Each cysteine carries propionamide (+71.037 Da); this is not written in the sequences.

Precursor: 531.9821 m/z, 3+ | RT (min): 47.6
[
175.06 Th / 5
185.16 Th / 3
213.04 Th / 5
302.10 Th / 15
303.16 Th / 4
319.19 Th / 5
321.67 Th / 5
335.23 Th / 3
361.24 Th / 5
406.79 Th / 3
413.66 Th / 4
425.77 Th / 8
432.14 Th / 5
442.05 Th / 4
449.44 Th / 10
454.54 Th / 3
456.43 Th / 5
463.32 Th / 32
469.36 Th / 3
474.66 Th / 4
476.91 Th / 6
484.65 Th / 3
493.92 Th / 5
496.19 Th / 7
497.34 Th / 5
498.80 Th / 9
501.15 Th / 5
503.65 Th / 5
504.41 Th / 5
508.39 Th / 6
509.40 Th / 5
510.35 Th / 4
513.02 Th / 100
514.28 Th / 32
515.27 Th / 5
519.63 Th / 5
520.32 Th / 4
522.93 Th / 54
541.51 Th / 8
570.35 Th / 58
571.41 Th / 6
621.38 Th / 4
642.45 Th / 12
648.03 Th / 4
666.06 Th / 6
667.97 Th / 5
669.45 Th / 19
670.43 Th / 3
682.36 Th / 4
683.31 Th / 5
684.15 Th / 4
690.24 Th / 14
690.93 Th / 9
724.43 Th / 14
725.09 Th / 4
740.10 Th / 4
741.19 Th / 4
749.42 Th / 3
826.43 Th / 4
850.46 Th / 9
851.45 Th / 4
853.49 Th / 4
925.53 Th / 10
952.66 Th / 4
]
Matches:
* ARQEIIDVVGGPVLK: 99%
Modifications: none
Calculated mass: 1592.9250 Da
Mass error: -0.3 ppm
Backbone bonds with an ion: 7 of 14
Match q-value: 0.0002
Neutral mass: 1592.924 Da
Marked peaks: 335.23 [y7 2+], 456.43 [y4], 463.32 [b8 2+], 498.80 [y10 2+], 513.02 [b9 2+], 570.35 [y6], 571.41 [y6 isotope], 667.97 [b13 2+], 669.45 [y7], 670.43 [y7 isotope], 724.43 [b14 2+], 826.43 [b7], 925.53 [b8]

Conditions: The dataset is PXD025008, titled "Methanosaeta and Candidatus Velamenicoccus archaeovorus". Recorded for this sample: run type: fraction series; organism: Methanosaeta and Candidatus Velamenicoccus archaeovorus (enrichment culture); material: cells; medium: methanogenic medium with limonene as carbon source; extract: 10 000 S pellet (10kS cells); fraction: gel slice 02. The proteins had been digested by trypsin. Recorded with CID fragmentation (instrument: LTQ Orbitrap Velos). The fragment scans are low resolution (about ±0.5 m/z).